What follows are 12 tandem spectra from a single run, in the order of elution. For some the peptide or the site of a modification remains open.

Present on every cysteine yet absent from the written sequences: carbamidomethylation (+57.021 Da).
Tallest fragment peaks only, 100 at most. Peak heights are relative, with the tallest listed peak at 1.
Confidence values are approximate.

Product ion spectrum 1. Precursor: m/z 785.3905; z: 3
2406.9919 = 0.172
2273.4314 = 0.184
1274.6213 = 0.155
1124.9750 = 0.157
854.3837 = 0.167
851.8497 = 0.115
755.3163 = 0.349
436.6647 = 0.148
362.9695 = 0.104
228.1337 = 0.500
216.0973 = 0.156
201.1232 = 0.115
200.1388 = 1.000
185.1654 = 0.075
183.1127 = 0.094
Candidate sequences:
- NISAGGFRDNELILVSYENDK [0.60]
Assignments:
755.3163: y(6)
854.3837: y(7)
228.1337: b(2)
1274.6213: b(12)
200.1388: a(2)
183.1127: internal IS-H2O
201.1232: internal IS
216.0973: internal SAG

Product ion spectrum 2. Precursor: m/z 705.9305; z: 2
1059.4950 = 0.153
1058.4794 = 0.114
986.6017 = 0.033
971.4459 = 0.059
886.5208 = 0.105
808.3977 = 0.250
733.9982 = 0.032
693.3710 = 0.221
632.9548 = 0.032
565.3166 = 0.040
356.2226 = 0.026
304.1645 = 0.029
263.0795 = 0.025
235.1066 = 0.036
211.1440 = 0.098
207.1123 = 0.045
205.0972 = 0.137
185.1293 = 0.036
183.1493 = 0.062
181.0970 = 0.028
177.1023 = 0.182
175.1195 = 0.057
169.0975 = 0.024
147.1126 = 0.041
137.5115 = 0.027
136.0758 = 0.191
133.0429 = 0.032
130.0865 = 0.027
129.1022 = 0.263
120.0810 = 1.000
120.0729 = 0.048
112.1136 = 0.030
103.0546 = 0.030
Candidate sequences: unknown

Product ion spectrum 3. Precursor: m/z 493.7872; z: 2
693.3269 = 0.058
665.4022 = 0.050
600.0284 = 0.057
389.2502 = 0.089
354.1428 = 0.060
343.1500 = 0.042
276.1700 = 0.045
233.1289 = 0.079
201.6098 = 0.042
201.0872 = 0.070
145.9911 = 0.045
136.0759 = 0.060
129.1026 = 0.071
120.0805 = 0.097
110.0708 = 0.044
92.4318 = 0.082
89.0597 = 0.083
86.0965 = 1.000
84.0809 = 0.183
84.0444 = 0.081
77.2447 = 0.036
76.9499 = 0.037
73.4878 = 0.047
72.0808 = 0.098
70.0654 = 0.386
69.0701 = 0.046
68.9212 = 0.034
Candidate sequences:
- [Gln->pyro-Glu]-QLPYIITR [0.70]
Assignments:
276.1700: y(2)
389.2502: y(3)
665.4022: y(5)
84.0444: a(1)
70.0654: imm. P
86.0965: imm. L/I
136.0759: imm. Y

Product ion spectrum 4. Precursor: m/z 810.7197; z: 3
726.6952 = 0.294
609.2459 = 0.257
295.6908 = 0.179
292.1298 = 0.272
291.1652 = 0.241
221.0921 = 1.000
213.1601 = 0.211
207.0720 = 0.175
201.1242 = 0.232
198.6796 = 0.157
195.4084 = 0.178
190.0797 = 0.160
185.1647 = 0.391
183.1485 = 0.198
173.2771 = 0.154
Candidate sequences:
- YGAYSLSGEYAYDRPFLWGSK [0.60]
Assignments:
291.1652: y(3)
221.0921: b(2)
292.1298: b(3)

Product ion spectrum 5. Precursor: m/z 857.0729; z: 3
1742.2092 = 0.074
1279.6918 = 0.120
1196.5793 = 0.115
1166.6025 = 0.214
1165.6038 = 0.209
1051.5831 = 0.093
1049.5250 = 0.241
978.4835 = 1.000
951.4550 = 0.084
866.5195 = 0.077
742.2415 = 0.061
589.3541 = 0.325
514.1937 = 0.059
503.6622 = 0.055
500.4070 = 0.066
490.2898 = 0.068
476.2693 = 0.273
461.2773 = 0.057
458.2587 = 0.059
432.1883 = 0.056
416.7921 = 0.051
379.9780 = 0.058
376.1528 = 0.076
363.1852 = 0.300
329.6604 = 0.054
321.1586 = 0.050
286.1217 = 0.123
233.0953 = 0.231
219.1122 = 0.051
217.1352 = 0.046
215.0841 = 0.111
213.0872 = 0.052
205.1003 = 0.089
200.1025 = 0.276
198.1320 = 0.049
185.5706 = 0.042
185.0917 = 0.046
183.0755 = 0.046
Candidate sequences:
- ETYSSVQGVYTSAFAPYNNAMIR [0.60]
Assignments:
490.2898: y(4)
978.4835: y(8)
1049.5250: y(9)
1196.5793: y(10)
951.4550: b(9)
213.0872: b(2)-H2O
376.1528: b(3)-H2O

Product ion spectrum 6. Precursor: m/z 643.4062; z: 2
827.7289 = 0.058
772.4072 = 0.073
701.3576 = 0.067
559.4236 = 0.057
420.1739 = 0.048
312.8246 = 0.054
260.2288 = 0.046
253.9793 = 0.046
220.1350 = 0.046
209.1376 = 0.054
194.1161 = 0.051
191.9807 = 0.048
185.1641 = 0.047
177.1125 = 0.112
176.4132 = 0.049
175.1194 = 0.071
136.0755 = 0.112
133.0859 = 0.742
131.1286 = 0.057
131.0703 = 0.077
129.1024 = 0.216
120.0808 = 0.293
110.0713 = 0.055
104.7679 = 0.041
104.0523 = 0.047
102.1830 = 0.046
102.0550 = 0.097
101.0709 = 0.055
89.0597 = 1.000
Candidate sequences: unassigned

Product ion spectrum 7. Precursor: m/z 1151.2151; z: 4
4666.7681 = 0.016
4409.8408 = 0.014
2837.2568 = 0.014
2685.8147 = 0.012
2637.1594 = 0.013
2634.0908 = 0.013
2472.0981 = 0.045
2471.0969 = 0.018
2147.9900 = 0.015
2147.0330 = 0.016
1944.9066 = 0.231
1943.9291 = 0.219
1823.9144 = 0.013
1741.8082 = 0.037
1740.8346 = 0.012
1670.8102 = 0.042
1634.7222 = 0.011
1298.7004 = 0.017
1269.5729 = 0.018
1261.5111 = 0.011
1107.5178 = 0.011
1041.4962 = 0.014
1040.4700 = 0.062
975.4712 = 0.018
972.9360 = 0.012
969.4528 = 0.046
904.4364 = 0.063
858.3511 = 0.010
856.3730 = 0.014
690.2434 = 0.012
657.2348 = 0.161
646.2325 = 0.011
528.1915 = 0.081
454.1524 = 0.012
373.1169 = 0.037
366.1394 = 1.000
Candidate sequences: no confident match

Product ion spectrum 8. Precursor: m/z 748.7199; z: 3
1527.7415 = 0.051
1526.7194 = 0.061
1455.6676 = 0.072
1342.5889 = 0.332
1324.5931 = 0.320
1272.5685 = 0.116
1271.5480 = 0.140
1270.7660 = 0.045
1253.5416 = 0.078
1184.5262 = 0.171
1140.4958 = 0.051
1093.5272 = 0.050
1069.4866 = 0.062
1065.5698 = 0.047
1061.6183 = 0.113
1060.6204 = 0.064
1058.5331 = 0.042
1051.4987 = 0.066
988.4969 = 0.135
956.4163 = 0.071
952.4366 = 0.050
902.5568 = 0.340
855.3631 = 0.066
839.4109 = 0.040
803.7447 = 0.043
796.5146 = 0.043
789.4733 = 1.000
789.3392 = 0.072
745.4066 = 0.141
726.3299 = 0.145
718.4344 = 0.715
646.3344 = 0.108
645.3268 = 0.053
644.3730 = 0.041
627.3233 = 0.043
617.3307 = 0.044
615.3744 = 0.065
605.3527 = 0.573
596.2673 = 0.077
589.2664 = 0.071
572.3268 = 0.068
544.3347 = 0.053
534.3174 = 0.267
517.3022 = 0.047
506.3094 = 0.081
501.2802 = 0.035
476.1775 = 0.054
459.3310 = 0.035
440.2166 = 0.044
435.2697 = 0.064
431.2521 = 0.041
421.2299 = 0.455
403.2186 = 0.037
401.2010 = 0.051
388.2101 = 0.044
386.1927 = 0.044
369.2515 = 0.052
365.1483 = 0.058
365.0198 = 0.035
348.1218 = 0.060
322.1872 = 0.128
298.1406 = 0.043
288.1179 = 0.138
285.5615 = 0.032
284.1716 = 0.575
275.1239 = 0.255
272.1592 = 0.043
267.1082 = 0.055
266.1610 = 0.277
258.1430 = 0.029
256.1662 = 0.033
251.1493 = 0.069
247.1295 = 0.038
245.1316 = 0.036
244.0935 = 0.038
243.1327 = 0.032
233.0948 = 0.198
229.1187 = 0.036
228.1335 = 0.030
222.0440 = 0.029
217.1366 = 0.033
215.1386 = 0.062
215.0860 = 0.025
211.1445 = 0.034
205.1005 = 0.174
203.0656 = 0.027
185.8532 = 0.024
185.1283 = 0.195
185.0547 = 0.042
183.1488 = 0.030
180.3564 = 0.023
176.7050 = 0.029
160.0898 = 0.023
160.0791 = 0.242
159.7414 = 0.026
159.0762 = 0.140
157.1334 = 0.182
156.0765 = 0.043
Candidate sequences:
- MTDQLHETLDSALALALHHK [0.50]
- MTDQLHETLDSAIALALHHK [0.50]
Mass alone cannot separate the I and L versions.
Assignments, assuming the first:
284.1716: y(2)
421.2299: y(3)
534.3174: y(4)
605.3527: y(5)
718.4344: y(6)
789.4733: y(7)
902.5568: y(8)
1060.6204: y(10)
233.0948: b(2)
348.1218: b(3)
476.1775: b(4)
589.2664: b(5)
726.3299: b(6)
855.3631: b(7)
956.4163: b(8)
1069.4866: b(9)
1184.5262: b(10)
1271.5480: b(11)
1342.5889: b(12)
1455.6676: b(13)
1526.7194: b(14)
266.1610: y(2)-H2O
403.2186: y(3)-H2O
215.0860: b(2)-H2O
1051.4987: b(9)-H2O
1253.5416: b(11)-H2O
1324.5931: b(12)-H2O
205.1005: a(2)
157.1334: internal AL-CO
159.0762: internal SA
185.0547: internal DS-H2O
185.1283: internal AL
203.0656: internal DS
215.1386: internal TL
229.1187: internal LD
244.0935: internal DQ
247.1295: internal HH-CO
251.1493: internal LH
256.1662: internal ALA
267.1082: internal HE
272.1592: internal SAL
275.1239: internal HH
322.1872: internal ALH
369.2515: internal ALAL
388.2101: internal LHH
435.2697: internal LALH
1272.5685: b(11) 13C
1527.7415: b(14) 13C

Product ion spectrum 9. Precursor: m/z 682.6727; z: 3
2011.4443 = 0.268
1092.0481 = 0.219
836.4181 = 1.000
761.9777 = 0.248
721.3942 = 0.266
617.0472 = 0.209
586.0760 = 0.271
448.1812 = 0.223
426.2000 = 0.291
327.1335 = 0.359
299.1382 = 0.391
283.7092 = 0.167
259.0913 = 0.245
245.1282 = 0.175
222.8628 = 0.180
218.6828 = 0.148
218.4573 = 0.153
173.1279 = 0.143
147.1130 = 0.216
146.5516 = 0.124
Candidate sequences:
- YYVLNSIEEVDFNALEK [0.90]
Mods: none
Matched intensity: 56%
Bond coverage: 5 of 16
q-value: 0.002
Source protein: Recombination protein RecR (recR, P56214)
Order taken from the database: L4-V10, F12-E16
Assignments:
147.1130: y(1)
721.3942: y(6)
836.4181: y(7)
327.1335: b(2)
426.2000: b(3)
299.1382: a(2)
259.0913: internal EE
448.1812: internal DFNA

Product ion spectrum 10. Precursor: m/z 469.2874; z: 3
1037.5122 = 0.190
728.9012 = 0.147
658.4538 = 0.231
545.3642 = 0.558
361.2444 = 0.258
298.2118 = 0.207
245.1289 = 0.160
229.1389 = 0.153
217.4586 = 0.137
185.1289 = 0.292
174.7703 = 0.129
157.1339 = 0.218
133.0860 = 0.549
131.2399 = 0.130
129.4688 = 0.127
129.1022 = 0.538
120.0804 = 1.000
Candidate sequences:
- EKFPFVIALLTK [0.90]
Mods: none
Matched intensity: 69%
Bond coverage: 3 of 11
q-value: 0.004
Order taken from the database: E1-V6, A8-L9, L10-K12
Assignments:
361.2444: y(3)
545.3642: y(5)
658.4538: y(6)
129.1022: y(1)-H2O
157.1339: internal IA-CO
185.1289: internal IA
245.1289: internal FP
298.2118: internal IAL
120.0804: imm. F

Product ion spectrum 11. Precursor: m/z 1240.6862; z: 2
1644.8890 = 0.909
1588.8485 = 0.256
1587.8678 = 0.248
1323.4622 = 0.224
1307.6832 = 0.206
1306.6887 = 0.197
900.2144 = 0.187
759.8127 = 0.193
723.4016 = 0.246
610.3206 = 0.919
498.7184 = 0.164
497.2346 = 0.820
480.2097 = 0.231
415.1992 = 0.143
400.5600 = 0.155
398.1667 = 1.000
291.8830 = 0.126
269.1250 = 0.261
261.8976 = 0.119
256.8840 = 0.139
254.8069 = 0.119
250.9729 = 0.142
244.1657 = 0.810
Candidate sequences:
- LLPGNEVIGPAIVEADSTTFVIPK [0.35]
- LLPGNEVIGPAIVESDATTFVIPK [0.30]
- LLPGNEVIGPAIIESDATTFVVPK [0.25]
The evidence is split between these peptides.
Assignments, assuming the first:
244.1657: y(2)
1306.6887: y(12)
1587.8678: y(15)
1644.8890: y(16)
723.4016: b(7)
1588.8485: b(16)
269.1250: internal PGN
398.1667: internal PGNE
497.2346: internal PGNEV
610.3206: internal PGNEVI
1307.6832: y(12) 13C

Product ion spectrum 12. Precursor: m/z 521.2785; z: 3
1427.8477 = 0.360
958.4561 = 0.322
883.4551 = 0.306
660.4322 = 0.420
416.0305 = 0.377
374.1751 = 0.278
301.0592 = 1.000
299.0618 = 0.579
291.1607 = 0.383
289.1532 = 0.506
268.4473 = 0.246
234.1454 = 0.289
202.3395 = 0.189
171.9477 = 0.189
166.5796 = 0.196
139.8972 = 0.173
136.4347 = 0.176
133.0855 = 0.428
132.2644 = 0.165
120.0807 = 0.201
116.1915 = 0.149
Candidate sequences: unknown

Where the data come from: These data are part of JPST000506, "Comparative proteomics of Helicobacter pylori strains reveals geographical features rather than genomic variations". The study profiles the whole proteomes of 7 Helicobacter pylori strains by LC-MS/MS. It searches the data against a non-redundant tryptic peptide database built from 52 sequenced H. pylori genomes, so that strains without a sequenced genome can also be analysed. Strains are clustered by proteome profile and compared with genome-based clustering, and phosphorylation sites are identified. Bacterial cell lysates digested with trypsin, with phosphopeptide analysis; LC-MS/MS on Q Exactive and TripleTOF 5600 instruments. Conditions of this sample: organism: Helicobacter pylori. Cleavage enzyme: trypsin.